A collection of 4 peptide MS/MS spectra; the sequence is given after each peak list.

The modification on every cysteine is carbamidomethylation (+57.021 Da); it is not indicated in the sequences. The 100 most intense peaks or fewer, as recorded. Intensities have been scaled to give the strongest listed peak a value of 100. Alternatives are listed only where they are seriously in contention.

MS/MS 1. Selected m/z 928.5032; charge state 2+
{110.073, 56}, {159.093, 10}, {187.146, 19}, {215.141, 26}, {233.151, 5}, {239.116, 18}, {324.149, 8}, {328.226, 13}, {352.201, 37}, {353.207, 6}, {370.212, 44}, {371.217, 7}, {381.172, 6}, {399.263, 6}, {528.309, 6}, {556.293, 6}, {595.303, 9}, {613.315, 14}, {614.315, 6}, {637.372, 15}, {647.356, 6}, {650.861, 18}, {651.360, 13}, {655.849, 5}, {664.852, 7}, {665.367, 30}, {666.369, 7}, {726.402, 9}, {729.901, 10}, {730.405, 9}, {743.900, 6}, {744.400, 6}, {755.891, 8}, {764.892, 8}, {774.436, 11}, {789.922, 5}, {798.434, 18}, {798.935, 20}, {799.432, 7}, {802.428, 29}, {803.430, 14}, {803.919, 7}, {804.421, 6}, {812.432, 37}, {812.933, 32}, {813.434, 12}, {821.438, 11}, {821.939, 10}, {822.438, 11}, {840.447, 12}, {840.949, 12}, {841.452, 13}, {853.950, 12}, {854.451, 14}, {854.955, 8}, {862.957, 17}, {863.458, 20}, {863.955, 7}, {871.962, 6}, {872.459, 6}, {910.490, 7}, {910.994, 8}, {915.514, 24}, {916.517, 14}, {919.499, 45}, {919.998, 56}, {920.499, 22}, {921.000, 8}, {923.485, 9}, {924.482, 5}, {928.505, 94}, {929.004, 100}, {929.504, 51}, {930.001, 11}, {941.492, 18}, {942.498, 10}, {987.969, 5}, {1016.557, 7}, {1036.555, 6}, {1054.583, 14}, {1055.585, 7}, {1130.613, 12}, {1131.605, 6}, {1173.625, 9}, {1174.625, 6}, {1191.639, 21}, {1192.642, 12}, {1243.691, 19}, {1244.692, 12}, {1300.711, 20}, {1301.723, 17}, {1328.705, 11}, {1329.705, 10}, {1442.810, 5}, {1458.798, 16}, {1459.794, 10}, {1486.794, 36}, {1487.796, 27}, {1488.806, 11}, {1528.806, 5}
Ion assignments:
y2	233.151
y3	370.212
y4	556.293
y5	613.315
y6	726.402
y7	840.447
y8	941.492
y9	1054.583
y10	1191.639
y11	1328.705
y11++	664.852
y13++	764.892
y14++	821.438
b2	215.141
b3	328.226
b4	399.263
b5	528.309
b6	665.367
b7	802.428
b8	915.514
b9	1016.557
b10	1130.613
b11	1243.691
b12	1300.711
b12++	650.861
b13	1486.794
b13++	743.900
b14++	812.432
b15++	862.957
y3-H2O	352.201
y5-H2O	595.303
y7-H2O	822.438
y8-H2O	923.485
y10-H2O	1173.625
y11-H2O++	655.849
y13-H2O++	755.891
b6-H2O	647.356
b14-NH3++	803.919
b15-H2O++	853.950
a2	187.146
a6	637.372
a7	774.436
a13	1458.798
p-H2O++	919.499
p-NH3++	919.998
p++	928.505
internal HT	239.116
internal WH	324.149
internal GWH	381.172
immonium H	110.073
immonium W	159.093
y3-H2O isotope	353.207
y3 isotope	371.217
y5 isotope	614.315
b12++ isotope	651.360
b6 isotope	666.369
b13++ isotope	744.400
b7 isotope	803.430
b14-NH3++ isotope	804.421
b14++ isotope	812.933
b14++ 2nd isotope	813.434
y14++ isotope	821.939
y7 isotope	841.452
b15-H2O++ isotope	854.451
b15-H2O++ 2nd isotope	854.955
b15++ isotope	863.458
b15++ 2nd isotope	863.955
b8 isotope	916.517
p-NH3++ isotope	920.499
p-NH3++ 2nd isotope	921.000
y8-H2O isotope	924.482
p++ isotope	929.004
p++ 2nd isotope	929.504
p++ 3rd isotope	930.001
y8 isotope	942.498
y9 isotope	1055.585
y10-H2O isotope	1174.625
y10 isotope	1192.642
b11 isotope	1244.692
b12 isotope	1301.723
y11 isotope	1329.705
a13 isotope	1459.794
b13 isotope	1487.796
b13 2nd isotope	1488.806
Candidate peptides: {"TLLAEHHITNLGWHTL": "near certain"}
Bonds covered: 14 of 15; Organism: Homo sapiens

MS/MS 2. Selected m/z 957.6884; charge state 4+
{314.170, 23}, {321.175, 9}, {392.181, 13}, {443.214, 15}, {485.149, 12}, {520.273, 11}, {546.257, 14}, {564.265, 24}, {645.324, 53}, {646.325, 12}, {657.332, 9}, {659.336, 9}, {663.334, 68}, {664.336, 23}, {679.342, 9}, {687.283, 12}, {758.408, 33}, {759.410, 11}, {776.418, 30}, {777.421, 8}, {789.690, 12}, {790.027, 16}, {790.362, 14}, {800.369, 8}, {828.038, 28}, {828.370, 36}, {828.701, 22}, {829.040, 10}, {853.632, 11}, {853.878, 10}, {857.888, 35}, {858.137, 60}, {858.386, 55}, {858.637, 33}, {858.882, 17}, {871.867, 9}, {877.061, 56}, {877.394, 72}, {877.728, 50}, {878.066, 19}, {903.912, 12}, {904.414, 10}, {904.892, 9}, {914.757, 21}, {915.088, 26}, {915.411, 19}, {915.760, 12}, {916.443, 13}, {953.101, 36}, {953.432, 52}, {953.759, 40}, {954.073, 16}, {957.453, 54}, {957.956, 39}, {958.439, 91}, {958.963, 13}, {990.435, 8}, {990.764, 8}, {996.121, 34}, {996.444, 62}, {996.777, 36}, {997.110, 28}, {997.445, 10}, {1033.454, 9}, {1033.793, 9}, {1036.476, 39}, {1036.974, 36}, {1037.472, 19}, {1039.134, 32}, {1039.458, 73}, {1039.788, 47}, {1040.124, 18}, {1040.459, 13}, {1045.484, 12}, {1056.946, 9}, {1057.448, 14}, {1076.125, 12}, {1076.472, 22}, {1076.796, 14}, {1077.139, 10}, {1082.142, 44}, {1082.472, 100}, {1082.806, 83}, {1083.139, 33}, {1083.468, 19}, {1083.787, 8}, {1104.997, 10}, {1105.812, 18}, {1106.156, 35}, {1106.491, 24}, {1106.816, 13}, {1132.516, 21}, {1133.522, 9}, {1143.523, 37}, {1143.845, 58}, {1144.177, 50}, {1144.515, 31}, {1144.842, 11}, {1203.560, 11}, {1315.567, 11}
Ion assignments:
y3	321.175
y5	520.273
y6	657.332
y9	916.443
y10	1045.484
y11	1132.516
y12	1203.560
y20++	1036.476
y21++	1104.997
y23+++	789.690
y24+++	828.038
y25+++	877.061
y26+++	914.757
y27+++	953.101
y28+++	996.121
y29+++	1039.134
y30+++	1082.142
y31+++	1105.812
y32+++	1143.523
y32++++	857.888
b19-NH3++	1076.472
internal LAE	314.170
internal LAEE	443.214
y23+++ isotope	790.027
y23+++ 2nd isotope	790.362
y24+++ isotope	828.370
y24+++ 2nd isotope	828.701
y24+++ 3rd isotope	829.040
y32++++ isotope	858.137
y32++++ 2nd isotope	858.386
y32++++ 3rd isotope	858.637
y25+++ isotope	877.394
y25+++ 2nd isotope	877.728
y25+++ 3rd isotope	878.066
y26+++ isotope	915.088
y27+++ isotope	953.432
y27+++ 2nd isotope	953.759
y20++ isotope	1036.974
y20++ 2nd isotope	1037.472
y30+++ isotope	1082.472
y30+++ 2nd isotope	1082.806
y30+++ 3rd isotope	1083.139
y31+++ isotope	1106.156
y31+++ 2nd isotope	1106.491
y31+++ 3rd isotope	1106.816
y11 isotope	1133.522
Candidate peptides: {"DRKLAEEEDLFDSAHPEEGDLDLASESTAHAQSSK": "near certain"}
Bonds covered: 19 of 34

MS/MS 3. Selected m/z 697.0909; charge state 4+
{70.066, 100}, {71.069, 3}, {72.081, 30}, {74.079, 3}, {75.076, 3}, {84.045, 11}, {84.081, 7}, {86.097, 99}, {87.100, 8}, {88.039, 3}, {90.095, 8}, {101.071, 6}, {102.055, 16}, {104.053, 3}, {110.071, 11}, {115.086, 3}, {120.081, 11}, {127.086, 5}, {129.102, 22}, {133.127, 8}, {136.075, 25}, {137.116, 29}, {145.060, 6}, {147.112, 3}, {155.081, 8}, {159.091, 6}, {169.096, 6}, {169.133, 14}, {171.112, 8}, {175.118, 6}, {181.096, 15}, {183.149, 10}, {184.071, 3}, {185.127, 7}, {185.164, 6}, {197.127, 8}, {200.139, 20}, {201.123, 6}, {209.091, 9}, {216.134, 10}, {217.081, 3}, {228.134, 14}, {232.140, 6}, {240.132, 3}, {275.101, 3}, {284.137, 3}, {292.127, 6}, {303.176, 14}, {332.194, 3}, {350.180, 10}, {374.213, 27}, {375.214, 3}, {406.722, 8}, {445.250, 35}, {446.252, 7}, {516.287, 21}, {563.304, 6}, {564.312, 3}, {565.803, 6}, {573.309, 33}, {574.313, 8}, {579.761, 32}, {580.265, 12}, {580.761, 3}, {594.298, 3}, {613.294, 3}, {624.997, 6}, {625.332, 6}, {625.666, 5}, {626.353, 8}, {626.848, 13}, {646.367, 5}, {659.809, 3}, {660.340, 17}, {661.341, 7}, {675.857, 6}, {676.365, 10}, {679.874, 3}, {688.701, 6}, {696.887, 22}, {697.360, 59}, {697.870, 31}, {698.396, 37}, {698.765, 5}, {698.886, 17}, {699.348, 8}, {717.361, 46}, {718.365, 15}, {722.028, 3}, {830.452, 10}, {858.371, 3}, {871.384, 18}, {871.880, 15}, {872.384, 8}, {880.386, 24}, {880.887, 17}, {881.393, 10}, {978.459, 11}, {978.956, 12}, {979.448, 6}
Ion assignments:
y1	175.118
y2	232.140
y3	303.176
y4	374.213
y5	445.250
y6	516.287
y7	573.309
y8	660.340
y9	717.361
y10	830.452
b2	216.134
b16++	880.386
y9-H2O	699.348
y9-H2O++	350.180
y10-H2O++	406.722
b16-H2O++	871.384
internal GP-CO	127.086
internal GS	145.060
internal GP	155.081
internal PV-CO	169.133
internal LG	171.112
internal PV	197.127
immonium P	70.066
immonium V	72.081
immonium E-H2O	84.045
immonium K-NH3	84.081
immonium L/I	86.097
immonium D	88.039
immonium E	102.055
immonium F	120.081
immonium P isotope	71.069
immonium L/I isotope	87.100
y4 isotope	375.214
y5 isotope	446.252
y7 isotope	574.313
y8 isotope	661.341
y9 isotope	718.365
b16-H2O++ isotope	871.880
b16-H2O++ 2nd isotope	872.384
b16++ isotope	880.887
b16++ 2nd isotope	881.393
Candidate peptides: {"SKGPPDFSSDEEREPTPVLGSGAAAAGR": "very likely"}
Bonds covered: 12 of 27; Organism: Homo sapiens

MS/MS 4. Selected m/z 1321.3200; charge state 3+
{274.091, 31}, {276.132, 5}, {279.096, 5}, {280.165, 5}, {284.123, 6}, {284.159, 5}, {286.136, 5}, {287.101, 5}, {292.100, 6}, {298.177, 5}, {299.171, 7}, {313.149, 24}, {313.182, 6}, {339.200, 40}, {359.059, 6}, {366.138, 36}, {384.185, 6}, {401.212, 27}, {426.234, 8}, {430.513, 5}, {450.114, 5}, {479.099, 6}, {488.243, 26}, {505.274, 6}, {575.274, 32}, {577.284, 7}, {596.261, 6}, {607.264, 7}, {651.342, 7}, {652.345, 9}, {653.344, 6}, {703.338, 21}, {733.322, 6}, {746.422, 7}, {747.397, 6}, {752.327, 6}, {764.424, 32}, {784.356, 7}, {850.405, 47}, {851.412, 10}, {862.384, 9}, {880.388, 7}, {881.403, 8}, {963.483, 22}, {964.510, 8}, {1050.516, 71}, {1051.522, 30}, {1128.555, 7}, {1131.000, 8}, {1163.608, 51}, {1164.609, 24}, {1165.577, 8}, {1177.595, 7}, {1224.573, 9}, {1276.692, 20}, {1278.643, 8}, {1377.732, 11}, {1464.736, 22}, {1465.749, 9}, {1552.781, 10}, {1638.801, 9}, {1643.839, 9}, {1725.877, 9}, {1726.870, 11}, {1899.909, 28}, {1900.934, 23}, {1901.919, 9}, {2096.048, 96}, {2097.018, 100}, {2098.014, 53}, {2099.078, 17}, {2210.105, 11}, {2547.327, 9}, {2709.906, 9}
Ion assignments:
y3	401.212
y4	488.243
y5	575.274
y6	703.338
y7	850.405
y8	963.483
y9	1050.516
y10	1163.608
y11	1276.692
y12	1377.732
y3-NH3	384.185
internal SPL-H2O	280.165
internal PVS	284.159
internal SPL	298.177
internal PQS	313.149
internal PLQ	339.200
internal QSPL	426.234
internal PQSPLQ	651.342
y7 isotope	851.412
y9 isotope	1051.522
y10 isotope	1164.609
Candidate peptides: {"[Acetyl]-SAQSAFEGFPQSPLQIPVSSSFSYTLLSLFQSSPER": "very likely"}
Bonds covered: 10 of 35; Organism: Homo sapiens

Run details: The analysed material came from Homo sapiens. Fragmentation by HCD.